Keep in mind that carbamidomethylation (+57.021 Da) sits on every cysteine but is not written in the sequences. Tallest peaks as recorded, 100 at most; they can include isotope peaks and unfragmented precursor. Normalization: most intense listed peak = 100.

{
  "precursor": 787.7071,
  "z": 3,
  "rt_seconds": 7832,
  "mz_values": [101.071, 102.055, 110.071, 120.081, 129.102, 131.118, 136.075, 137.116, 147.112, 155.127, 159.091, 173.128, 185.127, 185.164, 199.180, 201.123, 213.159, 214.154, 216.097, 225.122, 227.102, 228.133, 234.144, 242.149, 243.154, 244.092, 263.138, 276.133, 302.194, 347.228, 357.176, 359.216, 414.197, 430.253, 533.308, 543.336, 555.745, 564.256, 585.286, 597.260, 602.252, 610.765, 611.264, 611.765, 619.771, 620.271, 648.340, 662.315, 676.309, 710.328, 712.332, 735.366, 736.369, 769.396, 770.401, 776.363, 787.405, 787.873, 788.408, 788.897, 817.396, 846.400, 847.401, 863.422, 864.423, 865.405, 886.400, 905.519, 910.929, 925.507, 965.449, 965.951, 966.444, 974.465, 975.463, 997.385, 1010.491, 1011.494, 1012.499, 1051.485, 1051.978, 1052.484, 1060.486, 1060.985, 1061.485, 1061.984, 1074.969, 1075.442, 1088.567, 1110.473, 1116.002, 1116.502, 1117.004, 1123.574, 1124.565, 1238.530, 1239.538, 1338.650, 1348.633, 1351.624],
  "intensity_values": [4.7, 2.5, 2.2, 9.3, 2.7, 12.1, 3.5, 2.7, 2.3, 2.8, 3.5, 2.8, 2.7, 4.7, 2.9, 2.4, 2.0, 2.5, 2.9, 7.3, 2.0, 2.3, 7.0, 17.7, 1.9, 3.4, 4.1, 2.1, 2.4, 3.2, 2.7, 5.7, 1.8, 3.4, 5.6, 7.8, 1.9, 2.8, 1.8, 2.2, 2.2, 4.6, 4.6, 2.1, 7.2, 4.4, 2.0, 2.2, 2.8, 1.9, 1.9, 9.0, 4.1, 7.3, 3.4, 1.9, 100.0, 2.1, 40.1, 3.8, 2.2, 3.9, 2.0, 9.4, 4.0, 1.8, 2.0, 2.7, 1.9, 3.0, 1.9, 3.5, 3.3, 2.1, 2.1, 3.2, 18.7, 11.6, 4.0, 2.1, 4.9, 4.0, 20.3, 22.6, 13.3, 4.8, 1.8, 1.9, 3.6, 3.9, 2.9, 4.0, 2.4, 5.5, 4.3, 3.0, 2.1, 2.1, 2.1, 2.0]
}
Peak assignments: {"147.112": "y1 +K", "234.144": "y2 +S", "347.228": "y3 +L", "533.308": "y4 +W", "648.340": "y5 +D", "735.366": "y6 +S", "863.422": "y7 +Q", "1010.491": "y8 +F", "1123.574": "y9 +I", "1338.650": "y11 +SQ", "817.396": "y14²⁺ +HSA", "974.465": "y17²⁺ +QGE", "1060.486": "y19²⁺ +GD", "242.149": "b2 +LQ", "414.197": "b4 +GD", "1110.473": "b11", "555.745": "b11²⁺", "1238.530": "b12 +Q", "619.771": "b12²⁺", "1351.624": "b13 +I", "676.309": "b13²⁺", "129.102": "y1-H2O", "846.400": "y7-NH3", "965.449": "y17-H2O²⁺", "965.951": "y17-NH3²⁺", "1051.485": "y19-H2O²⁺", "1051.978": "y19-NH3²⁺", "1116.002": "y20-NH3²⁺", "225.122": "b2-NH3", "610.765": "b12-H2O²⁺", "611.264": "b12-NH3²⁺", "214.154": "a2", "173.128": "int. LS-CO", "201.123": "int. LS", "216.097": "int. SQ", "244.092": "int. DQ", "276.133": "int. FQ", "101.071": "imm. Q", "102.055": "imm. E", "110.071": "imm. H", "120.081": "imm. F", "159.091": "imm. W", "243.154": "b2+i", "611.765": "b12-NH3²⁺+i", "620.271": "b12²⁺+i", "736.369": "y6+i", "847.401": "y7-NH3+i", "864.423": "y7+i", "966.444": "y17-NH3²⁺+i", "1011.494": "y8+i", "1012.499": "y8+2i", "1052.484": "y19-NH3²⁺+i", "1060.985": "y19²⁺+i", "1061.485": "y19²⁺+2i", "1061.984": "y19²⁺+3i", "1116.502": "y20-NH3²⁺+i", "1117.004": "y20-NH3²⁺+2i", "1239.538": "b12+i"}
Proposed sequence: LQGDQGEHSASQIFQSDWLSK
Reliability: 99%
Also possible: none found
Modified residues: none
Theoretical neutral mass: 2360.1033 Da
Explained intensity: 53%
Bonds covered: 14 of 20
Source protein: Pro-thyrotropin-releasing hormone (TRH, P20396)

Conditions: Taxon: Homo sapiens. The protease here was trypsin. Ions fragmented via HCD.